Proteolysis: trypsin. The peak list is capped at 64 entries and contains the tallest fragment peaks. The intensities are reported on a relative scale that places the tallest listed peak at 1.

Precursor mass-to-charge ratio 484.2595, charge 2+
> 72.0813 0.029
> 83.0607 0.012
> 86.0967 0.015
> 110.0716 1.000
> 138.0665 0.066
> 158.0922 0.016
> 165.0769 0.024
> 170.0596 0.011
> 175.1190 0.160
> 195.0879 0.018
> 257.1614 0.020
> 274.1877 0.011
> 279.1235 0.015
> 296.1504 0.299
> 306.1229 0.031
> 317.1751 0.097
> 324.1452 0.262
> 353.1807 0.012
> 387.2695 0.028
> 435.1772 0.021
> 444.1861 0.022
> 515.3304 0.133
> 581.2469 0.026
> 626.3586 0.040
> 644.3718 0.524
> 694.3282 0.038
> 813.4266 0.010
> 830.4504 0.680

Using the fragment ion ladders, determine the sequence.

From precursor m/z 484.2595 and charge 2+, the neutral mass comes to 966.504 Da.

y series | from C-terminus | start H2O + H+ (19.018):
y1 175.1190: +156.1012 = R
y2 274.1877: +99.0687 = V
y3 387.2695: +113.0818 = L/I
y4 515.3304: +128.0609 = Q
y5 644.3718: +129.0414 = E
y6 830.4504: +186.0786 = W
Interval from the last y ion to the full peptide (MH+): 137.06 = H

b-ion series, N-terminus onward, starting at 1.007 (a proton):
b2 324.1452: +323.1379 = a gap that could be H + W
b4 581.2469: +257.1017 = a gap that could be A + W, or C(+57.02) + P, or E + Q
b5 694.3282: +113.0813 = L/I
How far from the last b ion to MH+ minus water? 255.17 = a gap that could be R + V

Match = HWEQLVR, mass (calc.) = 966.504 Da. The mass differences alone cannot distinguish L from I.

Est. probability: 99%
Peak annotations:
110.0716,immonium H
830.4504,y6
644.3718,y5
296.1504,a2
324.1452,b2
175.1190,y1
515.3304,y4
626.3586,y5-18
694.3282,b5
72.0813,immonium V
387.2695,y3
581.2469,b4
444.1861,int(WEQ)
435.1772,b3-18
257.1614,y2-17
158.0922,y1-17
86.0967,immonium L/I
274.1877,y2
813.4266,y6-17